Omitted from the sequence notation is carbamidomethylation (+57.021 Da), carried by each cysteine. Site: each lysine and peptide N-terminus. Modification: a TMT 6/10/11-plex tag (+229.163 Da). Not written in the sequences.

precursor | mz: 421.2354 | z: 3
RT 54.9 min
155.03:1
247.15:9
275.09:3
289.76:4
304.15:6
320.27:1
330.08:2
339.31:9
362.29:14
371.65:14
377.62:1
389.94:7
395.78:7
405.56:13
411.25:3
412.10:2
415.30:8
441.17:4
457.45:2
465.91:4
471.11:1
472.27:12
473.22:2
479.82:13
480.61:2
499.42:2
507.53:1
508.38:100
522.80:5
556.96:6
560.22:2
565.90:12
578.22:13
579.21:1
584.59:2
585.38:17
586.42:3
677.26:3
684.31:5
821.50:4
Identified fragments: 247.15: y2; 304.15: y3; 441.17: y4; 578.22: y5; 289.76: y5 2+; 677.26: y6; 339.31: y6 2+; 395.78: y7 2+; 472.27: b2; 585.38: b3; 684.31: b4; 821.50: b5; 411.25: b5 2+; 479.82: b6 2+; 508.38: b7 2+; 556.96: b8 2+; 371.65: b8 3+; 415.30: parent-H2O 3+; 473.22: b2 iso1; 579.21: y5 iso1; 586.42: b3 iso1
Proposed sequence: LELVHHGPM
Confidence: almost certain
Molecular formula: C54[13C]4H93N14[15N]O14S; Mass error: -0.6 ppm; Cleavages seen: 7 of 8; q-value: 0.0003; Source protein: Dipeptidyl peptidase 1 (CTSC, P53634); Peptide ends: one end was not made by the enzyme

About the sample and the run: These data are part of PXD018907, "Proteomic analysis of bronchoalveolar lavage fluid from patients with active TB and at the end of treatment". In terms of species, the sample is from Homo sapiens. Conditions of this sample: material: bronchoalveolar lavage fluid supernatant; mixed groups: active TB pretreatment and end of treatment in one TMT set; extract: albumin and IgG depleted, C18 StageTip fractionated peptides; fraction: fraction 4. Proteins were cut into peptides with trypsin. Instrument: Orbitrap Fusion Lumos; fragmentation: CID. MS2 resolution: low (0.5 m/z tolerance).